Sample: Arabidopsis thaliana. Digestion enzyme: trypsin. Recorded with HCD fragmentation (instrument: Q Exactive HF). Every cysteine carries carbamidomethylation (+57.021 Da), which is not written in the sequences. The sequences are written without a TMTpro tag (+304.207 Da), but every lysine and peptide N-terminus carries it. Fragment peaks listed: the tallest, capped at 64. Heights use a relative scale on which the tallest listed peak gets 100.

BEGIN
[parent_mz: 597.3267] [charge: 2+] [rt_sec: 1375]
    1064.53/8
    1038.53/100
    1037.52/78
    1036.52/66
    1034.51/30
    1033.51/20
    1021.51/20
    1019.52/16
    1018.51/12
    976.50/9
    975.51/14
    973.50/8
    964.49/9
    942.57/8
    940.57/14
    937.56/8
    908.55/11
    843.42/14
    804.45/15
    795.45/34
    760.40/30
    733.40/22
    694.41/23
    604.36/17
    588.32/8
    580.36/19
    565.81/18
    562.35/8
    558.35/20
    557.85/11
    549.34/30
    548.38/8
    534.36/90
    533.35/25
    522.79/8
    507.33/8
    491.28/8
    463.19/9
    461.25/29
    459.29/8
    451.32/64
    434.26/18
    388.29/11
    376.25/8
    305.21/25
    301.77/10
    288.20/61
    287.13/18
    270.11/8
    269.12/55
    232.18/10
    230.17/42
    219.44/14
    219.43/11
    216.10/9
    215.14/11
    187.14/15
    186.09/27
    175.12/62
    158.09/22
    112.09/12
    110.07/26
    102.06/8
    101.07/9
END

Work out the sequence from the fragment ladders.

Precursor m/z 597.3267 at 2+ works out to 1192.639 Da neutral mass.

The y ions, taken from the C-terminus, build up from water plus a proton (19.018):
y1 175.12: +156.10 = R
y(n) 461.25: +286.13 = an unread stretch
y(n) 760.40: +299.15 = a gap (could be L/I + W, in either order)
MH+ minus the last y ion: 433.25 = E with the terminal +304.21

b ladder from the N-terminus, baseline proton = 1.007:
b1 434.26: +433.25 = E with the terminal +304.21
b2 491.28: +57.02 = G
b3 604.36: +113.08 = L/I
b4 733.40: +129.04 = E
b5 804.45: +71.05 = A
Remaining mass between the last b ion and MH+ - H2O: 371.19 = an unread stretch

b 804.45 plus y 175.12 differs from the neutral mass plus two protons by 215.08 = a gap (could be N + T, or Q + S, in either order)

These singly charged ions give only part of the sequence: EGLEA[215.08 Da]R. Any L could be I.

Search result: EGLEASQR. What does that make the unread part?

215.08: SQ, 215.091 by calculation
Its calculated mass is 1192.637 Da, and the precursor gives 1192.639.

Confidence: 99%
Peak identities: y1 175.12, y4 461.25, y7 760.40, b1 434.26, b2 491.28, b3 604.36, b4 733.40, b5 804.45, y1-NH3 158.09, y5-NH3(2+) 287.13, precursor-H2O(2+) 588.32, immonium Q 101.07, immonium E 102.06, immonium R-NH3 112.09, whole tag 305.21